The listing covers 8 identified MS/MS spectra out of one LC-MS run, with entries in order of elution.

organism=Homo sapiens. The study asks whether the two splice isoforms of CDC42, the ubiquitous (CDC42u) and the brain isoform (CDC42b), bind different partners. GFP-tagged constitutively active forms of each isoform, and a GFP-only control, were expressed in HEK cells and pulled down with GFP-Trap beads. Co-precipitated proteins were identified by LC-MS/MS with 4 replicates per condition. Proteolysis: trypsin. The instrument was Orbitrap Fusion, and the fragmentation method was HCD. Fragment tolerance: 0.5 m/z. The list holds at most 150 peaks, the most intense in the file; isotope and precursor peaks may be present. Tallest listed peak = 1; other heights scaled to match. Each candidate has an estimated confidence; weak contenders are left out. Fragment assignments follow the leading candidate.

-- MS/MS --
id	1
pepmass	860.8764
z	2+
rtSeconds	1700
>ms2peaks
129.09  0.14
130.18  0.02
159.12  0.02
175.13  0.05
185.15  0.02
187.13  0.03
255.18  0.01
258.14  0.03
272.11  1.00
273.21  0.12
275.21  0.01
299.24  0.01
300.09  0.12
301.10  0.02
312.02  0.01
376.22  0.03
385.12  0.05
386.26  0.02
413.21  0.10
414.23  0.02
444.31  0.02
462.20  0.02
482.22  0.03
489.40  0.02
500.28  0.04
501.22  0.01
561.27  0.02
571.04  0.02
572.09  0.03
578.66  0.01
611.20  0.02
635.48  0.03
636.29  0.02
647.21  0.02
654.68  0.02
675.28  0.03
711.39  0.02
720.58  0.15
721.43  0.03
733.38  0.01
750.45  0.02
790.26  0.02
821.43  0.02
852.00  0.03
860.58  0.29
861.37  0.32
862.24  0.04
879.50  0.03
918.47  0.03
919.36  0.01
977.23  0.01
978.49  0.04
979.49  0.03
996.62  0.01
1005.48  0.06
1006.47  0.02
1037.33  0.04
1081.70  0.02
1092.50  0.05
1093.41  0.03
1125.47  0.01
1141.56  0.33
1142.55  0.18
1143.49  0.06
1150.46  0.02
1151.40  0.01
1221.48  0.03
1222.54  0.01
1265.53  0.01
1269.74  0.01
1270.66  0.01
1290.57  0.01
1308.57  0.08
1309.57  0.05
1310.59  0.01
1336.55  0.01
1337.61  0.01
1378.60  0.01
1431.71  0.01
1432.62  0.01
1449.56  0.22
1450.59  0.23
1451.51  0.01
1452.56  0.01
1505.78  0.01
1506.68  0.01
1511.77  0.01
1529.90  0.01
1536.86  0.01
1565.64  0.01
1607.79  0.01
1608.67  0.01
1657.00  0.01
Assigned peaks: y1+ +R (175.13) | y4+ +GDP (444.31) | y6+ +CK (675.28) | y9+ +GAD (918.47) | y10+ +S (1005.48) | y11+ +S (1092.50) | y12+ +E (1221.48) | y13+ +S (1308.57) | b2+ +[+42.0106]-AA (185.15) | b3+ +D (300.09) | b4+ +I (413.21) | b5+ +S (500.28) | b15+ (1449.56) | b5-H2O+ (482.22) | a4+ (385.12) | a3+ or y2+ (272.11) | precursor-H2O++ (852.00) | b4+ isotope (414.23) | b5+ isotope (501.22) | y9+ isotope (919.36) | y10+ isotope (1006.47) | y11+ isotope (1093.41) | y12+ isotope (1222.54) | y13+ isotope (1309.57) | b15+ isotope (1450.59)
Proposed peptide: [+42.0106]-AADISESSGADCKGDPR (90%)
Precursor neutral mass: 1719.738 Da

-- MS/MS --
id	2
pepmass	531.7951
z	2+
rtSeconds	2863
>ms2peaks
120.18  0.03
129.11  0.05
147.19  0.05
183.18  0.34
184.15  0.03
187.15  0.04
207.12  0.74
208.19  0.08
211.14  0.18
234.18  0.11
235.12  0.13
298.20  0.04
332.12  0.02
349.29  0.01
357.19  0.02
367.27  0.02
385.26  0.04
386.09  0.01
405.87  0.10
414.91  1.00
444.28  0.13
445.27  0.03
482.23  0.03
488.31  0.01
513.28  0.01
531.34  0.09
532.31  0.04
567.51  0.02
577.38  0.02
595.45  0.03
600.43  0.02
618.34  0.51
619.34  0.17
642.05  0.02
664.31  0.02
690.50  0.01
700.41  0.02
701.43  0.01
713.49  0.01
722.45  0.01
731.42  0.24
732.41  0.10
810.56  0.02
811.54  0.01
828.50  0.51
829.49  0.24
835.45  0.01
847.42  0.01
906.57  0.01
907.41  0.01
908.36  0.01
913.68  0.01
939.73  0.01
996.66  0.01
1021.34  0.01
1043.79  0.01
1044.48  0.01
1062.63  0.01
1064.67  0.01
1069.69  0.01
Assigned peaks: y1+ +K (147.19) | y2+ +S (234.18) | y4+ +PI (444.28) | y6+ +SS (618.34) | y7+ +L (731.42) | y8+ +P (828.50) | y8++ (414.91) | b2+ +SF (235.12) | b3+ +P (332.12) | b4+ +L (445.27) | b6+ +SS (619.34) | b8+ +PI (829.49) | y1-H2O+ (129.11) | y8-H2O+ (810.56) | y8-H2O++ (405.87) | a2+ (207.12) | imm F (120.18) | y7+ isotope (732.41)
Proposed peptide: SFPLSSPISK (99%)
Mods: none | Precursor mass error: -0.1 ppm | Precursor neutral mass: 1061.576 Da

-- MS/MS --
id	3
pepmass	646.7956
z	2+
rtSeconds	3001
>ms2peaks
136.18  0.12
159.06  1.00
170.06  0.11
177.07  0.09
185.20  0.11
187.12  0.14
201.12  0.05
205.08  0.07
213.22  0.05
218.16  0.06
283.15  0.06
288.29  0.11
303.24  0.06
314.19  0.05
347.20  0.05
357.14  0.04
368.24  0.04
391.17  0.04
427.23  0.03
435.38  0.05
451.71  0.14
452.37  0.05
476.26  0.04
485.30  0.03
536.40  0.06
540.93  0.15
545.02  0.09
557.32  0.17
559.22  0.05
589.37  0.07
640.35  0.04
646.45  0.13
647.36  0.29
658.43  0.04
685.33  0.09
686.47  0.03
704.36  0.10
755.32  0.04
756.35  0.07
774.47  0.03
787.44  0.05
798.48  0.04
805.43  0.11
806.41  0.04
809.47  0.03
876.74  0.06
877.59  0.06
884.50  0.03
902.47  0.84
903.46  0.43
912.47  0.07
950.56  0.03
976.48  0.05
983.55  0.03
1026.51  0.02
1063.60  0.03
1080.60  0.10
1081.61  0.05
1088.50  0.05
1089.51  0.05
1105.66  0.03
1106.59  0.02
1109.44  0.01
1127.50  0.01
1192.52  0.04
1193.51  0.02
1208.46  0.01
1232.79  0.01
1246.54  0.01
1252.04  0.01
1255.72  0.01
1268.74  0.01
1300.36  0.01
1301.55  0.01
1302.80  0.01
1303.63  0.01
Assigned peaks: y2+ +AK (218.16) | y3+ +E (347.20) | y4+ +E (476.26) | y6+ +DL (704.36) | y7+ +T (805.43) | y8+ +P (902.47) | y8++ (451.71) | y9+ +W (1088.50) | y9++ (545.02) | b2+ +TC (205.08) | b3+ +W (391.17) | y2-NH3+ (201.12) | y7-H2O+ (787.44) | y8-H2O+ (884.50) | b2-H2O+ (187.12) | a2+ (177.07) | imm W (159.06) | y7+ isotope (806.41) | y8+ isotope (903.46)
Proposed peptide: TCWPTDLEEAK (90%)
Precursor neutral mass: 1291.577 Da

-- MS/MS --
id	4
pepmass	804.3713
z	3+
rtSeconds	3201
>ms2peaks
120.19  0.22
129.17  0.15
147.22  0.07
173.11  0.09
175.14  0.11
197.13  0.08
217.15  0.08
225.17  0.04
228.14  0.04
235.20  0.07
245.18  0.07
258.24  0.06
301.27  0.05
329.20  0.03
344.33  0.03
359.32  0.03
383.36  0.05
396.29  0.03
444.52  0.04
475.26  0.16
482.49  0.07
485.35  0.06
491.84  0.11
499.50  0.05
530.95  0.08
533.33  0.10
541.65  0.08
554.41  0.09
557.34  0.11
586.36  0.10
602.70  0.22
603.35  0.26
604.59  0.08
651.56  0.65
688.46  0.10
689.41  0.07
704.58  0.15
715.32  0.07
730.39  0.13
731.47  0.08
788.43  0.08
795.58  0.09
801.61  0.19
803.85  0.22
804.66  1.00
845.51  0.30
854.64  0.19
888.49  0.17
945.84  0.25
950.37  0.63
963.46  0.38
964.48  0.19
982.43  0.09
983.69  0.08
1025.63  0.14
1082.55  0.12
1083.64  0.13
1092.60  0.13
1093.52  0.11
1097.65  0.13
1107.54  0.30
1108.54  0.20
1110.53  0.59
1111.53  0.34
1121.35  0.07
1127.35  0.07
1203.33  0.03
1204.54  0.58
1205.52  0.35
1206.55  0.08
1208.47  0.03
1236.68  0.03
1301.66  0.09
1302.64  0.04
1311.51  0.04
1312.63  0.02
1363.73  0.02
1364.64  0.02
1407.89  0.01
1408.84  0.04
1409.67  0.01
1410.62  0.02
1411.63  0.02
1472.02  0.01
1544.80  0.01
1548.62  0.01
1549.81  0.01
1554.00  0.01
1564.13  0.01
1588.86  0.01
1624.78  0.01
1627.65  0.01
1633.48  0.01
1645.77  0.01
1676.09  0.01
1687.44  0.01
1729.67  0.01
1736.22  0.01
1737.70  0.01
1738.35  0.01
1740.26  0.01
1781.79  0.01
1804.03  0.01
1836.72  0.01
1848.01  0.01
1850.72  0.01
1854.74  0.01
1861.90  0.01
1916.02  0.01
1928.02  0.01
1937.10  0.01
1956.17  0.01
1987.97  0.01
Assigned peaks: y1+ +K (147.22) | y4+ +PCQ (475.26) | y5+ +K (603.35) | y9+ (1107.54) | y9++ (554.41) | y10+ +P (1204.54) | y10++ (602.70) | y11+ +P (1301.66) | y11++ (651.56) | b3+ +FTF (396.29) | b4+ +H (533.33) | b8+ (963.46) | b8++ (482.49) | b9+ +F (1110.53) | b14+ (1645.77) | y1-H2O+ (129.17) | y5-NH3+ (586.36) | imm F (120.19) | b8+ isotope (964.48) | y9+ isotope (1108.54) | b9+ isotope (1111.53) | y10+ isotope (1205.52) | y11+ isotope (1302.64)
Proposed peptide: FTFHSVEDFPPPDEYKPCQK (90%)
Precursor neutral mass: 2410.092 Da

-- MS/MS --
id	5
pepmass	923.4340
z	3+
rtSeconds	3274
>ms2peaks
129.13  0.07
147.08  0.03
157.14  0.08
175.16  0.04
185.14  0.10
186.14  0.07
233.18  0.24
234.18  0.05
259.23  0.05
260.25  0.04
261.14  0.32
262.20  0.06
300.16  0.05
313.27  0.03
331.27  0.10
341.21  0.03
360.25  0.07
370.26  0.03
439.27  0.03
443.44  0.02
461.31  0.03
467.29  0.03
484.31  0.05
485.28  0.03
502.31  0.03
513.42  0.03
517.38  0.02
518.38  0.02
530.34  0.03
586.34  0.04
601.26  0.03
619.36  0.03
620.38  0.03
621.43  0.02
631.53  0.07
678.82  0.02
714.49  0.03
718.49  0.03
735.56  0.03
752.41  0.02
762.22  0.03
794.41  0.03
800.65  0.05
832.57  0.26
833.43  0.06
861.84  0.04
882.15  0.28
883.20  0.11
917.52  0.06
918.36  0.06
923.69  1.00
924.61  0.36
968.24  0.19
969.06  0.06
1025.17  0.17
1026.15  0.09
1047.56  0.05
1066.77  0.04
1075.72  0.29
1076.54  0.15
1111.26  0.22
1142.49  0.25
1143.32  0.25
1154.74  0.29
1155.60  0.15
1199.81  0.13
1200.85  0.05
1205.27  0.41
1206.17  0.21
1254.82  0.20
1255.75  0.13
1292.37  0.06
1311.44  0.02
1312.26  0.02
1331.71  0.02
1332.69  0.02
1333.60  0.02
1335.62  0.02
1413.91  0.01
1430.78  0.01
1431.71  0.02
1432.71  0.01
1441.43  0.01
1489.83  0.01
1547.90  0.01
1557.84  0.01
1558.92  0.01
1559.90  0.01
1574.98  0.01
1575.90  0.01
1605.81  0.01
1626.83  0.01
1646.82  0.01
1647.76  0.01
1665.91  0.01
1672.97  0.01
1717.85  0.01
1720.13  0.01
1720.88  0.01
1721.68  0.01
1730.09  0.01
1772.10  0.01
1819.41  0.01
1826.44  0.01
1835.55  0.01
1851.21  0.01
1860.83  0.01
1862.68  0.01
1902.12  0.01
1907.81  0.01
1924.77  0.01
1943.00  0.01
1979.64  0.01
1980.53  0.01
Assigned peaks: y1+ +R (175.16) | y2+ +R (331.27) | y4+ +AD (517.38) | y4++ (259.23) | y11++ (631.53) | y15++ (832.57) | y16++ +V (882.15) | y18++ +GD (968.24) | y19++ +N (1025.17) | y20++ +T (1075.72) | y21++ +A (1111.26) | y22++ +S (1154.74) | y23++ +T (1205.27) | y24++ +V (1254.82) | y25++ +L (1311.44) | b2+ +FL (261.14) | b3+ +V (360.25) | b4+ +T (461.31) | b6+ +SA (619.36) | y1-H2O+ (157.14) | y2-H2O+ (313.27) | b6-H2O+ (601.26) | a2+ (233.18) | precursor-H2O+++ (917.52)
Proposed peptide: FLVTSATNGDVPCSDTTGIQEDADRR (90%)
Precursor neutral mass: 2767.280 Da

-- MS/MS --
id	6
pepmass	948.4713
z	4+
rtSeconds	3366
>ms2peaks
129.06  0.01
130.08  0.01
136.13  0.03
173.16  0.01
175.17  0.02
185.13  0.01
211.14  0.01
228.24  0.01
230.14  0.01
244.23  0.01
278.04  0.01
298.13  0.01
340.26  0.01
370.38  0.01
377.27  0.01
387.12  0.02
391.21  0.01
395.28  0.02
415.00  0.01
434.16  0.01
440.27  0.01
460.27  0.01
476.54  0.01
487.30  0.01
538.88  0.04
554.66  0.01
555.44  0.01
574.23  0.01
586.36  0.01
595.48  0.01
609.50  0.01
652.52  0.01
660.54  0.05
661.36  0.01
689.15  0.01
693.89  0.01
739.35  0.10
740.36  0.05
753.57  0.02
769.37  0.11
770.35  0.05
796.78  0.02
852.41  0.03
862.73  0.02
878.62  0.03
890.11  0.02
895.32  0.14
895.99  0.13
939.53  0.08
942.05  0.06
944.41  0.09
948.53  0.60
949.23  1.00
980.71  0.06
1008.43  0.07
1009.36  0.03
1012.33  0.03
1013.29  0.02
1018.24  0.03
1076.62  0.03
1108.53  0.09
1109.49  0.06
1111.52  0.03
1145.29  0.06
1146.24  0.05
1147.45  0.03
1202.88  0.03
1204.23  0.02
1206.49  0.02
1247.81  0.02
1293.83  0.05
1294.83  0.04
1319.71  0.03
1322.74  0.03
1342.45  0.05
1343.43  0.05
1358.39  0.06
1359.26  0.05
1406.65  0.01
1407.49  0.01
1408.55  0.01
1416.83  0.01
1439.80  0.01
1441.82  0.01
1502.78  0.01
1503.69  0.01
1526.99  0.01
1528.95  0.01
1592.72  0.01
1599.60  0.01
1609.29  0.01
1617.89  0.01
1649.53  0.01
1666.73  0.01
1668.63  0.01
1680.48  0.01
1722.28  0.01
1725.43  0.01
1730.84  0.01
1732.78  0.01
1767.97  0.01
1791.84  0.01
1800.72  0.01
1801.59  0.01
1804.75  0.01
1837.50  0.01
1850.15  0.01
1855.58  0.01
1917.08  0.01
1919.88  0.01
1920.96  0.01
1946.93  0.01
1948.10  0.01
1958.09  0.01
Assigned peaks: y1+ +R (175.17) | y2+ +C (278.04) | y6+ (739.35) | y6++ (370.38) | y7+ +I (852.41) | y8+ +S (939.53) | y9+ +H (1076.62) | y9++ (538.88) | y10++ +A (574.23) | y13++ +PAA (693.89) | y22++ (1145.29) | y25++ +PSL (1293.83) | y26++ +P (1342.45) | y26+++ (895.32) | y27++ +E (1406.65) | y29+++ +PL (1008.43) | y32++ +PPD (1666.73) | y32+++ (1111.52) | b4+ (460.27) | b7+ +PPD (769.37) | b10+ +PLE (1108.53) | b10++ (554.66) | b14+ (1502.78) | b23++ (1202.88) | b26++ +PAA (1322.74) | b27++ +A (1358.39) | b29+++ +HS (980.71) | b30++ +I (1526.99) | b35+++ (1206.49) | imm Y (136.13) | y6+ isotope (740.36) | b7+ isotope (770.35) | b10+ isotope (1109.49) | b14+ isotope (1503.69)
Proposed peptide: TSDRPPDPLEPPSLPAERPGPPTPAAAHSIPYNSCR (90%)
Precursor neutral mass: 3789.856 Da

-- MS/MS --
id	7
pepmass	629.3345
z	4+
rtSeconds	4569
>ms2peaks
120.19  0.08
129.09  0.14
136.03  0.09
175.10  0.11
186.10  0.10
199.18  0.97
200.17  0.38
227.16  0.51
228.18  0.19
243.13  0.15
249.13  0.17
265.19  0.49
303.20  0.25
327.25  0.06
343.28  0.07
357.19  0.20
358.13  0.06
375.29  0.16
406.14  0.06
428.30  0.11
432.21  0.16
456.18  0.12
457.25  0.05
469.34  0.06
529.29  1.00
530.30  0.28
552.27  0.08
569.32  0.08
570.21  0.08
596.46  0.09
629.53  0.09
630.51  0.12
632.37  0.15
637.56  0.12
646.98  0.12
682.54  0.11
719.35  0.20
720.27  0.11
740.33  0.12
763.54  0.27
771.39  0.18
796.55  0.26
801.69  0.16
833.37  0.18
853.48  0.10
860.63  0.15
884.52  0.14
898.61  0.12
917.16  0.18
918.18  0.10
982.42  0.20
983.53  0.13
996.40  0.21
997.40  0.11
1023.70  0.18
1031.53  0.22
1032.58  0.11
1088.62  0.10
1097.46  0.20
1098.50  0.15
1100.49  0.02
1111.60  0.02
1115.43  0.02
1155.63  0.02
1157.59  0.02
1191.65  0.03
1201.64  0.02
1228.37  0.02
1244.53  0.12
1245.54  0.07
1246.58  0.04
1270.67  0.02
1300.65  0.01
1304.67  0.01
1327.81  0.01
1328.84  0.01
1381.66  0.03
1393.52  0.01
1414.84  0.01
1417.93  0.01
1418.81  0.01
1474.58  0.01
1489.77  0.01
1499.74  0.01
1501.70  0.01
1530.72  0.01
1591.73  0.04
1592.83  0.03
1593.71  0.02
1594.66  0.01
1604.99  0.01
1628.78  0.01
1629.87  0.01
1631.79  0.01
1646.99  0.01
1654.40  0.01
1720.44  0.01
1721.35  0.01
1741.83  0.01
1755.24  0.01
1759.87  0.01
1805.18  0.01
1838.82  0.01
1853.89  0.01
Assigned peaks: y1+ +R (175.10) | y3+ +GA (303.20) | y4+ +E (432.21) | y5+ +P (529.29) | y5++ (265.19) | y6+ +C (632.37) | y7+ +S (719.35) | y8+ +N (833.37) | y9+ +Y (996.40) | y10+ +T (1097.46) | y11+ +F (1244.53) | y12+ +H (1381.66) | y14+ +PL (1591.73) | y14++ (796.55) | y15++ +K (860.63) | y16++ +L (917.16) | y18++ +NV (1023.70) | y20+++ +LE (763.54) | b2+ +IL (227.16) | b4+ +LE (469.34) | b12+ (1417.93) | b15++ +TYN (898.61) | a2+ (199.18) | b6+ or y12-H2O++ (682.54) | imm F (120.19) | imm Y (136.03) | y5+ isotope (530.30) | y7+ isotope (720.27) | y9+ isotope (997.40) | y10+ isotope (1098.50) | y11+ isotope (1245.54) | b12+ isotope (1418.81) | y14+ isotope (1592.83)
Proposed peptide: ILLENVLKPLHFTYNSCPEGAR (90%)
Precursor neutral mass: 2513.309 Da

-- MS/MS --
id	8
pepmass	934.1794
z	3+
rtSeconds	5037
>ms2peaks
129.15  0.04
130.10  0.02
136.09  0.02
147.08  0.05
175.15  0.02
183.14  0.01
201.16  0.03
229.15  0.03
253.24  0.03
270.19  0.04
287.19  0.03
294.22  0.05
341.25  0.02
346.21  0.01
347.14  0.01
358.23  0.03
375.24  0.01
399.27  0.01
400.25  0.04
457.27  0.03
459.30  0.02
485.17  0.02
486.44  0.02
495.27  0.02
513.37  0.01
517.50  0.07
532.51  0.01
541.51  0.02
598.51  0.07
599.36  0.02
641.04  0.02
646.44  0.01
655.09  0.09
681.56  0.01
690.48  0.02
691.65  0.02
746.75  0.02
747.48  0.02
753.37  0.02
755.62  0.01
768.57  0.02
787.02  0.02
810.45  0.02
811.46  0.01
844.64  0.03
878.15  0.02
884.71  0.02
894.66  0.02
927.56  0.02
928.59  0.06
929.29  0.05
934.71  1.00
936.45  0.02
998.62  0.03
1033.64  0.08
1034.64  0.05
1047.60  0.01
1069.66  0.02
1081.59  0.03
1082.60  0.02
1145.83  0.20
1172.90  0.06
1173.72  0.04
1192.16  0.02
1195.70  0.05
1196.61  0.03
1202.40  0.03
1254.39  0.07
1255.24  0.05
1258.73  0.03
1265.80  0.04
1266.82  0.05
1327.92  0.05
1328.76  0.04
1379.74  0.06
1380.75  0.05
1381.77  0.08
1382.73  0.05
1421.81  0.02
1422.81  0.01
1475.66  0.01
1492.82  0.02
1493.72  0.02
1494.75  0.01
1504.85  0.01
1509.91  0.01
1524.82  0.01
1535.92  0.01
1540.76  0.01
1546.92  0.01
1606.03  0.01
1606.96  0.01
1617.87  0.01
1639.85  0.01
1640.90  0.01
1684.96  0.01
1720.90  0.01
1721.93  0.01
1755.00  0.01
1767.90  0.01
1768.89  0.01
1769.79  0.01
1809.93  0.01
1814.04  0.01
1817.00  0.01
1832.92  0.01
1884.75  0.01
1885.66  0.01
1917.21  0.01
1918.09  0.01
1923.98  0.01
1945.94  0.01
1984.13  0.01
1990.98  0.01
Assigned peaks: y1+ +K (147.08) | y2+ +F (294.22) | y3+ +Y (457.27) | y3++ (229.15) | y7+ (936.45) | y8+ +P (1033.64) | y8++ (517.50) | y10+ +CE (1265.80) | y11+ +N (1379.74) | y11++ (690.48) | y12+ +L (1492.82) | y12++ (746.75) | y13+ +L (1606.03) | y22+++ (844.64) | b2+ +IR (270.19) | b6+ (681.56) | b6++ (341.25) | b7+ +E (810.45) | b10+ +GTL (1081.59) | b10++ (541.51) | b11+ +N (1195.70) | b11++ (598.51) | b12++ +L (655.09) | b13+ +L (1421.81) | b14+ +N (1535.92) | b14++ (768.57) | b16+ +CE (1767.90) | b16++ (884.71) | b21++ (1172.90) | b22++ +Y (1254.39) | b23++ +F (1327.92) | y1-H2O+ (129.15) | b2-NH3+ (253.24) | precursor-H2O+++ (928.59) | imm Y (136.09) | y8+ isotope (1034.64) | b10+ isotope (1082.60) | b11+ isotope (1196.61) | y11+ isotope (1380.75) | b13+ isotope (1422.81) | y12+ isotope (1493.72) | y13+ isotope (1606.96) | b16+ isotope (1768.89)
Proposed peptide: IRPLNSEGTLNLLNCEPPRLIYFK (90%)
Precursor neutral mass: 2799.516 Da